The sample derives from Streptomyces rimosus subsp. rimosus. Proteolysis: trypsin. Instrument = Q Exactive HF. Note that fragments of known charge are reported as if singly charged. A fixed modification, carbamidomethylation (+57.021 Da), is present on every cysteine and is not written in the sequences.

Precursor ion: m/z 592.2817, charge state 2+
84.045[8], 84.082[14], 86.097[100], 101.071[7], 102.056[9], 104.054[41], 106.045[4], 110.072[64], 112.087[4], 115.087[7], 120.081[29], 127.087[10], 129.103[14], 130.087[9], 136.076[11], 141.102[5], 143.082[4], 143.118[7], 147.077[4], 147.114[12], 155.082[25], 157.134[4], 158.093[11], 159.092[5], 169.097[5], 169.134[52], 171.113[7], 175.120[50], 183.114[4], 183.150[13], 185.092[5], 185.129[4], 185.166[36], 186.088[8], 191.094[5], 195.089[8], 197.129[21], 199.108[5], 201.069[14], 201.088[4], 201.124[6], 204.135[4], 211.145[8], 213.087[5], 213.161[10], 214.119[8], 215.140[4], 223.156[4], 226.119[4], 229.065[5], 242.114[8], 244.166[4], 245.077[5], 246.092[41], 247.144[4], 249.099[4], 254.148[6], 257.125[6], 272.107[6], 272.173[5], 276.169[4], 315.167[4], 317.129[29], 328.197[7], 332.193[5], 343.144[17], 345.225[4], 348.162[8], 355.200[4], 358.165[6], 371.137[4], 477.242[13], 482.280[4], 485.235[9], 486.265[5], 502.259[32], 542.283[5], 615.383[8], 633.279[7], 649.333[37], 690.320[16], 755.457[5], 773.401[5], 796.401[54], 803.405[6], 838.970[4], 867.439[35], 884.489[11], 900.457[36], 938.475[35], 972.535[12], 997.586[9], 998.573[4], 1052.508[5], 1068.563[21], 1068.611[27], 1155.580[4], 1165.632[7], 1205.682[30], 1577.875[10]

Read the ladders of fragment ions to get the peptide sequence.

Taking the precursor at m/z 592.2817 with its charge of 2+, we get a neutral mass of 1182.549 Da.

y ladder, read from the C-terminal end, beginning with water plus a proton (19.018):
y1 175.120: +156.102 = R
y 502.259: +327.139 = a gap (residues unknown)
y 649.333: +147.074 = F
y 796.401: +147.068 = F
y 867.439: +71.038 = A
y 938.475: +71.036 = A
y 1052.508: +114.033 = N
How far from the last y ion to MH+? 131.05 = M

b ladder, starting at 1.007 for a proton, read from the N-terminus:
b2 246.092: +245.085 = perhaps M + N (order unknown)
b3 317.129: +71.037 = A

Partial sequence: MNAAFF[327.139]R.

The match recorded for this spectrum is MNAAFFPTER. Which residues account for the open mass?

327.139 Da is PTE, whose residues add up to 327.143.
The peptide's calculated mass is 1182.549 Da.

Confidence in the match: 0.99
Peak assignments: immonium E-H2O = 84.045; immonium E = 102.056; immonium M = 104.054; immonium R-NH3 = 112.087; immonium F = 120.081; y(1)-NH3 = 158.093; y(1) = 175.120; b(2)-NH3 = 229.065; b(2) = 246.092; NAA internal = 257.125; b(3) = 317.129; b(4)-NH3 = 371.137; y(4)-NH3 = 485.235; y(4) = 502.259; y(5) = 649.333; y(6) = 796.401; y(7) = 867.439; y(8) = 938.475; y(9) = 1052.508